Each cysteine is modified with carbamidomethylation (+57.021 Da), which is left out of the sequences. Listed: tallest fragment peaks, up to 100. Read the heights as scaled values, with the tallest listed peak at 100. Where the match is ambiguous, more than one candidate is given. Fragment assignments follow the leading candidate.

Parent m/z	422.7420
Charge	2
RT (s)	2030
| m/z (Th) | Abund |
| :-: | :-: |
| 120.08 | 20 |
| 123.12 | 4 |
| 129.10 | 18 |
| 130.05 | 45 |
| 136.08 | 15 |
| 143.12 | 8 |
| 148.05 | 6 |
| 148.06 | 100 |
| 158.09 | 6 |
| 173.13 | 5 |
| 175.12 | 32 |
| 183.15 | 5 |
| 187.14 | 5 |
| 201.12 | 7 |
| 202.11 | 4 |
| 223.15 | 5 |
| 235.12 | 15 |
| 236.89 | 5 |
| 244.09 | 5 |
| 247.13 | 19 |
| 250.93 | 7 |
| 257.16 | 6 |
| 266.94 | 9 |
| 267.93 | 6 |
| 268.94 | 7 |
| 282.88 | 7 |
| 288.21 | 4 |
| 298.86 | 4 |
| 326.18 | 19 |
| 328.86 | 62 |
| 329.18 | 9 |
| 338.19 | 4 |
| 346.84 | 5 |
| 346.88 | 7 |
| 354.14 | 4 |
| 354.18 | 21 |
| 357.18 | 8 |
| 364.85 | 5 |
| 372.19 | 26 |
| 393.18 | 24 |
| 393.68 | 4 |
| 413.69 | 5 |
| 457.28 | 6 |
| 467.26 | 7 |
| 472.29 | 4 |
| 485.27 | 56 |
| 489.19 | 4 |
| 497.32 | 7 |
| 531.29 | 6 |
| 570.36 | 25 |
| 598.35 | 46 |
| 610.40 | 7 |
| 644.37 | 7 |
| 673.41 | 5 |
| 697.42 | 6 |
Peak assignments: y1-H2O (130.05) | y1 (148.06) | internal GAD (244.09) | y2 (247.13) | b3 (257.16) | b4-H2O (354.18) | internal GADI (357.18) | b4 (372.19) | a5 (457.28) | b5-H2O (467.26) | b5 (485.27) | a6 (570.36) | b6 (598.35) | b7 (697.42)
Best match: KGADILVE (fairly high)
Modified residues: none
Backbone bonds with an ion: 5 of 7
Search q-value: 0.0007
Cleavage: one end was not made by the enzyme

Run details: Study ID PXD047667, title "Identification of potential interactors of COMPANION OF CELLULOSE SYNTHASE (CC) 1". The analysed material came from Arabidopsis thaliana. Immunoprecipitation-mass spectrometry to identify proteins interacting with COMPANION OF CELLULOSE SYNTHASE 1 (CC1), a cellulose synthase complex component that maintains cellulose synthesis under salt stress. GFP-CC1 expressed in the cc1cc2 double mutant was pulled down with anti-GFP beads, with the plasma membrane marker GFP-Lti6b as negative control. 10-day liquid-grown seedlings; microsomal fraction, GFP-Trap agarose immunoprecipitation, on-bead trypsin digestion, C18 desalting; LC-MS/MS on Q Exactive HF. The proteins were cleaved with trypsin. The instrument was Q Exactive HF, and the fragmentation method was HCD.